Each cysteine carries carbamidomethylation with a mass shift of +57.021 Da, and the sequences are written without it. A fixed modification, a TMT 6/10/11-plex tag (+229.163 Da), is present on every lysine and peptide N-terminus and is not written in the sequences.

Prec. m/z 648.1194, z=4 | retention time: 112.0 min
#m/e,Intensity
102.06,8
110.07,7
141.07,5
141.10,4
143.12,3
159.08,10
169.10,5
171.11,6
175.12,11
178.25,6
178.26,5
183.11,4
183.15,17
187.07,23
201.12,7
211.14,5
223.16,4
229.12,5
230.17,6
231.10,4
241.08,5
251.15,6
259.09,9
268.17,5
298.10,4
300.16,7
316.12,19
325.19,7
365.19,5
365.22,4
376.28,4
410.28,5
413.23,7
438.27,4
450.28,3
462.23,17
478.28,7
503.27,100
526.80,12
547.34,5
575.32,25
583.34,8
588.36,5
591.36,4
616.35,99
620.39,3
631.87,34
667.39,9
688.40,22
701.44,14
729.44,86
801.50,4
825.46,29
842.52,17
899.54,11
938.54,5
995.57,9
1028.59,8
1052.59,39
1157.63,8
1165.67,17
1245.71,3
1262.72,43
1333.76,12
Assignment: GTDIILGEEVAPLGGLHIIGTER
How sure: 99%
Other contenders: none close
Modifications: only the fixed ones | Backbone bonds with an ion: 18 of 22 | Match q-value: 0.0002 | Organism: Desulfitobacterium hafniense | Neutral mass: 2588.448 Da
Peaks accounted for: 503.27 b3, 616.35 b4, 729.44 b5, 1262.72 y12, 1052.59 y10, 631.87 y12^2, 825.46 y7, 575.32 y5, 187.07 int(GE), 688.40 y6, 316.12 int(GEE), 183.15 int(PL-28), 1165.67 y11, 462.23 y4, 842.52 b6, 701.44 a5, 1333.76 y13, 526.80 y10^2, 899.54 b7, 175.12 y1, 159.08 int(GT), 995.57 y9, 667.39 y13^2, 259.09 int(EE), 102.06 imm(E), 1157.63 b9, 583.34 y11^2, 1028.59 b8, 110.07 imm(H), 478.28 y14^3, 413.23 y7^2, 300.16 int(LGE), 201.12 int(DI-28), 325.19 int(PLGG), 171.11 int(LG), 230.17 intact tag, 251.15 int(LH), 938.54 y8, 365.19 int(GGLH), 241.08 int(EE-18), 211.14 int(PL), 588.36 a4, 268.17 int(VAP), 229.12 int(DI), 169.10 int(AP), 141.07 int(GT-18), 141.10 int(AP-28), 223.16 int(LH-28), 298.10 int(GEE-18), 438.27 int(PLGGL), 231.10 int(TE), 143.12 int(LG-28), 1245.71 y12-17

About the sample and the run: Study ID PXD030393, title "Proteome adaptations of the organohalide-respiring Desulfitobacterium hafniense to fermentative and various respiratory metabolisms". The sample derives from Desulfitobacterium hafniense DCB-2. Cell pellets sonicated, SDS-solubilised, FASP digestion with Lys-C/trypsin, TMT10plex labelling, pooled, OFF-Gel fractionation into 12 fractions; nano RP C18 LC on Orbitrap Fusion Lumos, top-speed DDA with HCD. Cleavage enzyme: trypsin. The peptide ions were fragmented by HCD; the mass spectrometer was Orbitrap Fusion Lumos.